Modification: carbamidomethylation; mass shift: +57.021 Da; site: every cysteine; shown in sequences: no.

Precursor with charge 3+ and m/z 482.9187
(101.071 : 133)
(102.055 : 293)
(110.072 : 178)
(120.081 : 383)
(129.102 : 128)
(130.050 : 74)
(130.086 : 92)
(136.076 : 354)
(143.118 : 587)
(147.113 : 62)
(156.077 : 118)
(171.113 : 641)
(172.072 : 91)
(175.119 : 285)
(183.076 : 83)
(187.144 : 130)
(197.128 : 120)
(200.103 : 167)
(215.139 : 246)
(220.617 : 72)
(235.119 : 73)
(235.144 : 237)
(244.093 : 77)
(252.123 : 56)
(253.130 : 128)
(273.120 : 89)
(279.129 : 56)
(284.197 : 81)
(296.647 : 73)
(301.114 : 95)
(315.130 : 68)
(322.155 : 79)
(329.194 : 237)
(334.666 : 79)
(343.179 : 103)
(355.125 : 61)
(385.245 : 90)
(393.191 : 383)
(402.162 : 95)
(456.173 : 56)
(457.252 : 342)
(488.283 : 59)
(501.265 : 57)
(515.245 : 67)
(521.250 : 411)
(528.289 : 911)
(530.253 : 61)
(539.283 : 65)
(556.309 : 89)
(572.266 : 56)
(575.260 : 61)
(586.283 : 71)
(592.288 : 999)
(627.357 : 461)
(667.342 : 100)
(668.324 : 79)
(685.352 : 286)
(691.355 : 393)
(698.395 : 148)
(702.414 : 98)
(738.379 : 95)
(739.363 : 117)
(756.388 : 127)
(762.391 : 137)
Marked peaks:
m/z 175.119: y1+
m/z 322.155: y2+
m/z 393.191: y3+
m/z 521.250: y4+
m/z 592.288: y5+
m/z 296.647: y5++
m/z 691.355: y6+
m/z 762.391: y7+
m/z 171.113: b2+
m/z 284.197: b3+
m/z 385.245: b4+
m/z 556.309: b6+
m/z 685.352: b7+
m/z 756.388: b8+
m/z 329.194: y3-CH4SO+
m/z 457.252: y4-CH4SO+
m/z 528.289: y5-CH4SO+
m/z 575.260: y5-NH3+
m/z 627.357: y6-CH4SO+
m/z 698.395: y7-CH4SO+
m/z 539.283: b6-NH3+
m/z 667.342: b7-H2O+
m/z 668.324: b7-NH3+
m/z 738.379: b8-H2O+
m/z 739.363: b8-NH3+
m/z 143.118: a2+
m/z 172.072: int GN
m/z 187.144: int LT-CO
m/z 197.128: int LT-H2O
m/z 200.103: int AQ
m/z 215.139: int LT
m/z 244.093: int NE
m/z 273.120: int TGN
m/z 301.114: int GNE
m/z 315.130: int NEA
m/z 402.162: int TGNE
m/z 101.071: imm Q
m/z 102.055: imm E
Ranking:
1) VALTGNEAVAQAM(+15.99)R (0.99)
Modifications: oxidation on M13 | Calculated monoisotopic mass: 1445.7297 Da | Precursor mass error: +3.2 ppm | Intensity explained: 76% | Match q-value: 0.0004 | Residues whose order the peaks leave open: V1-A2, G5-N6

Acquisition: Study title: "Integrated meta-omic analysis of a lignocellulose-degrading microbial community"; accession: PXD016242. Experimental condition: organism: SEM1b microbial consortium (Ruminiclostridium thermocellum, Coprothermobacter proteolyticus, Methanothermobacter thermautotrophicus and others); material: cells from culture; medium: spruce cellulose medium; time: 38 h. enzyme=trypsin. Setup: Q Exactive, HCD.